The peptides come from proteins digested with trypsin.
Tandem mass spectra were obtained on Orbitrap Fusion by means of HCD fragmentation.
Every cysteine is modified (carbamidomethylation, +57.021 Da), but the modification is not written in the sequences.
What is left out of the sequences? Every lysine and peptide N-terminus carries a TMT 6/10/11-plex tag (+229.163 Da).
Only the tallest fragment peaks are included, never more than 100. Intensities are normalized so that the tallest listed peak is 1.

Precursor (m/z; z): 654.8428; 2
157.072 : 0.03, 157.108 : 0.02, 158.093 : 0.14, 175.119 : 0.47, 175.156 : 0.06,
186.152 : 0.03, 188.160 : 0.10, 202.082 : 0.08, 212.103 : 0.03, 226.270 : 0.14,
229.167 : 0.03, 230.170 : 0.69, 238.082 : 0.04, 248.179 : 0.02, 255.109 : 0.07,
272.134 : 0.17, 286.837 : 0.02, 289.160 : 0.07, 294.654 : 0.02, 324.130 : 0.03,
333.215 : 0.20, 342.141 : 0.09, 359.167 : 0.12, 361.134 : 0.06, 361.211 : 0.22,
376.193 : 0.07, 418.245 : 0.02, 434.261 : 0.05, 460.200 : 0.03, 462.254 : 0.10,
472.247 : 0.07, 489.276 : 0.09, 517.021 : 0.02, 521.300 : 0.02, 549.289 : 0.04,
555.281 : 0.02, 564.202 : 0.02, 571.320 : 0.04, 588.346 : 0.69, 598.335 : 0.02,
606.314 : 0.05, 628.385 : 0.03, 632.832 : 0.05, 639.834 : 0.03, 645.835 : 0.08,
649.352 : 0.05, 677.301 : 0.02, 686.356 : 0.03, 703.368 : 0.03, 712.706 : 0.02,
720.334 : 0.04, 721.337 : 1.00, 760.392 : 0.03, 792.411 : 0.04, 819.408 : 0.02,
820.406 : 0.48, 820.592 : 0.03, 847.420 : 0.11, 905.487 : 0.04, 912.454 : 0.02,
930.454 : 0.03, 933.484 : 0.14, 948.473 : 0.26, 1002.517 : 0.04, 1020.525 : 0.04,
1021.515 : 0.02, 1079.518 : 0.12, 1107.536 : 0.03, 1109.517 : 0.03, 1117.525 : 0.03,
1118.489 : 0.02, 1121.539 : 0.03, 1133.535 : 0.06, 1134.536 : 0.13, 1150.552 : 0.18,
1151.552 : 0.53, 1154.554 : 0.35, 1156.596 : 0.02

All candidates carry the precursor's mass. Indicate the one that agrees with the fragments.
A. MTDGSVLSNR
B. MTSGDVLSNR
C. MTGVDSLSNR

B, which is MTSGDVLSNR. Tally of matched b and y ions: 13 for A, 17 for B and 11 for C.

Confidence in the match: 99%
Fragment annotation:
157.108,y1-H2O+
158.093,y1-NH3+
175.119,y1+
202.082,int SN
230.170,cleaved tag
272.134,y2-NH3+
289.160,y2+
333.215,a1+
359.167,y3-NH3+
361.134,int TSGD
361.211,b1+
376.193,y3+
434.261,a2+
462.254,b2+
472.247,y4-NH3+
489.276,y4+
521.300,a3+
549.289,b3+
571.320,y5-NH3+
588.346,y5+
606.314,b4+
645.835,prec-H2O++
703.368,y6+
721.337,b5+
760.392,y7+
792.411,a6+
820.406,b6+
847.420,y8+
930.454,y9-H2O+
933.484,b7+
948.473,y9+
1002.517,b8-H2O+
1020.525,b8+
1117.525,b9-NH3+